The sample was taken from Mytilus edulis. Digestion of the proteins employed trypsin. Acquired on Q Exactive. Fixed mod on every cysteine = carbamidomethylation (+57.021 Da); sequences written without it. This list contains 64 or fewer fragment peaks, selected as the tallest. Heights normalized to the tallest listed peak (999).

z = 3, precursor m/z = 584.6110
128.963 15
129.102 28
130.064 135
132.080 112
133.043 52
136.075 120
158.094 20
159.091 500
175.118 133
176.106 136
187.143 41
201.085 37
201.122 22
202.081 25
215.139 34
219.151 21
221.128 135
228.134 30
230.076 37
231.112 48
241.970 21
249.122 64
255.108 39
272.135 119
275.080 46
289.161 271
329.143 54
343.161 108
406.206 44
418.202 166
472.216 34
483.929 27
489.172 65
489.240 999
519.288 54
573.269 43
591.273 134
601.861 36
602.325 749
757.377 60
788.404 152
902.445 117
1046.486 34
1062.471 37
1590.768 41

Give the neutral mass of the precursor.
Evaluating 3 × (m/z − 1.00728) gives 1750.811 Da.

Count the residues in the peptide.
Residue count: 14.

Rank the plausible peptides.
{"FTINDVCNWLAENR": "near certain"}

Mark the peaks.
133.043 = Imm-C(cam), 158.094 = y1-NH3, 159.091 = Imm-W, 175.118 = y1, 187.143 = int(TI-CO), 201.085 = int(AE), 202.081 = int(ND-CO), 215.139 = int(TI), 221.128 = a2, 228.134 = int(IN), 230.076 = int(ND), 231.112 = b2-H2O, 249.122 = b2, 272.135 = y2-NH3, 275.080 = int(CN), 289.161 = y2, 329.143 = int(NDV), 343.161 = int(IND), 418.202 = y3, 472.216 = y4-NH3, 489.172 = int(NDVC), 489.240 = y4, 573.269 = b5-H2O, 591.273 = b5, 602.325 = y5, 788.404 = y6, 902.445 = y7, 1062.471 = y8

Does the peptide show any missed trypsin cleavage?
None present.

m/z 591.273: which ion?
Peak at m/z 591.273, assigned b5: the first 5 residues (FTIND), charge 1+.

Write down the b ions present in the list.
b2 and b5.